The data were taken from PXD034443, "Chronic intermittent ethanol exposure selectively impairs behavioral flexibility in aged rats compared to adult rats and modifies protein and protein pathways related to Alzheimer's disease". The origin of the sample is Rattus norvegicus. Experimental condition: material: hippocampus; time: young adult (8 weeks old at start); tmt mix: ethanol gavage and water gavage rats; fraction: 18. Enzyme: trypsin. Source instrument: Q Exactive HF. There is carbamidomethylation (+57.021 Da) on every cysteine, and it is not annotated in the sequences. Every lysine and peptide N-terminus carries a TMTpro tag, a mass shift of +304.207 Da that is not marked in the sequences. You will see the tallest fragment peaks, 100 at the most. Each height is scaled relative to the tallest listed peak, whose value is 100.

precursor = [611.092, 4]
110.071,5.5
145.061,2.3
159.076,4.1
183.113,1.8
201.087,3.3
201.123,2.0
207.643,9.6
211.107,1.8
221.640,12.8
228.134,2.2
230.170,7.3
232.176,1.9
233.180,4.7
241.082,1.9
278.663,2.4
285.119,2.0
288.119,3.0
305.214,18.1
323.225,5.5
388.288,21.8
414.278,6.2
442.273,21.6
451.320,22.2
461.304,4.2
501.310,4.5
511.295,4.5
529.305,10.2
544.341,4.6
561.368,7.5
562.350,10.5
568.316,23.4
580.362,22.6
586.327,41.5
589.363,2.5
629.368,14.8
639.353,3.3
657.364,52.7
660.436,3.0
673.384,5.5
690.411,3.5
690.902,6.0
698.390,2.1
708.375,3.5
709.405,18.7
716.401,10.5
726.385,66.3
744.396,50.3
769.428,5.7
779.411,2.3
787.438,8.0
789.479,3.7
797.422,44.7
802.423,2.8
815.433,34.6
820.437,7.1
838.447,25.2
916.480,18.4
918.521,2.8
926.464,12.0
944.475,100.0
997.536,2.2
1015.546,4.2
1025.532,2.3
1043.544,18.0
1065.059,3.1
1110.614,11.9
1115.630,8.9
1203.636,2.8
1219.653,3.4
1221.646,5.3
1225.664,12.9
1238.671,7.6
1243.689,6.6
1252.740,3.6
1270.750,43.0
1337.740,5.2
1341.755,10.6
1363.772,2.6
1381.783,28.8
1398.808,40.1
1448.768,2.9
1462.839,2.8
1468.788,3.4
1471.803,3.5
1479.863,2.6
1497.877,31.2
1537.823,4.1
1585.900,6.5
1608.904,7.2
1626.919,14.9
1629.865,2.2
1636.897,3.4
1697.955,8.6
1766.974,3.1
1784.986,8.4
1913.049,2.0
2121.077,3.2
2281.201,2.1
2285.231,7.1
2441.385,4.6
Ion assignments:
451.320	y(1)
580.362	y(2)
709.405	y(3)
838.447	y(4)
1270.750	y(5)
1398.808	y(6)
1497.877	y(7)
1626.919	y(8)
1697.955	y(9)
1784.986	y(10)
1913.049	y(12)
442.273	b(1)
221.640	b(1)^2
529.305	b(2)
586.327	b(3)
657.364	b(4)
744.396	b(5)
815.433	b(6)
944.475	b(7)
1043.544	b(8)
562.350	y(2)-18
820.437	y(4)-18
1252.740	y(5)-18
1381.783	y(6)-17
690.902	y(6)-18^2
1479.863	y(7)-18
1608.904	y(8)-18
1766.974	y(10)-18
511.295	b(2)-18
568.316	b(3)-18
639.353	b(4)-18
726.385	b(5)-18
797.422	b(6)-18
926.464	b(7)-18
1025.532	b(8)-18
1585.900	b(10)-18
414.278	a(1)
501.310	a(2)
629.368	a(4)
716.401	a(5)
787.438	a(6)
916.480	a(7)
1015.546	a(8)
145.061	SG internal
159.076	AS internal
201.087	AE internal
228.134	VQ internal
288.119	SAE internal
561.368	QK internal
660.436	VQK internal
690.411	QKE internal
789.479	EVQK internal
110.071	immonium H
305.214	tag ion
ID: HSGASAEVQKEEEK - 0.99
Modifications: only the fixed ones | Molecular formula: C86[13C]21H176N22[15N]6O35 | Theoretical neutral mass: 2440.3380 Da | Explained intensity: 81% | Bond coverage: 13 of 13 | Organism: Rattus norvegicus | Neutral mass: 2440.339 Da | Order not fixed by the main ion series: none